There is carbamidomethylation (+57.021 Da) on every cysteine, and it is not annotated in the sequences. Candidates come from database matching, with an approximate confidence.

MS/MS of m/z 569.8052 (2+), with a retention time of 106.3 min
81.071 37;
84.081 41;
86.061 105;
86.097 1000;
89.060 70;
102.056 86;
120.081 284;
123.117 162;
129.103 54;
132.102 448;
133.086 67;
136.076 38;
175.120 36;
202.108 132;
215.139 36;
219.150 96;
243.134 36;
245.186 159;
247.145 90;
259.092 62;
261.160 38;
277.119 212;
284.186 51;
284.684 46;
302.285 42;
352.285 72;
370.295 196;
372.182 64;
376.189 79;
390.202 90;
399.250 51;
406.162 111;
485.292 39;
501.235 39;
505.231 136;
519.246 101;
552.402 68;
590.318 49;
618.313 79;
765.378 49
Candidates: {"VFEEIFEII": "almost certain"}
Modified residues: none
Molecular formula: C56H83N9O16
Precursor mass error: +0.1 ppm
Matched intensity: 70%
Backbone bonds with an ion: 7 of 8
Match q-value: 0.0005
Organism: Ectocarpus siliculosus
Observed mass: 1137.596 Da
Peak annotations: 132.10: y1; 245.19: y2; 247.15: b2; 376.19: b3; 505.23: b4; 618.31: b5; 765.38: b6; 219.15: a2; 590.32: a5; 215.14: internal EI-CO; 243.13: internal EI; 259.09: internal EE; 261.16: internal IF; 277.12: internal FE; 390.20: internal EIF; 406.16: internal FEE; 519.25: internal FEEI; 86.10: immonium L/I; 102.06: immonium E; 120.08: immonium F

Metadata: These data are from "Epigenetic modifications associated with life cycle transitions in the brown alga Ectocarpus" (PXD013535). organism=Ectocarpus siliculosus. Protein digestion was performed with trypsin. How were the spectra acquired? On Q Exactive HF-X, using HCD.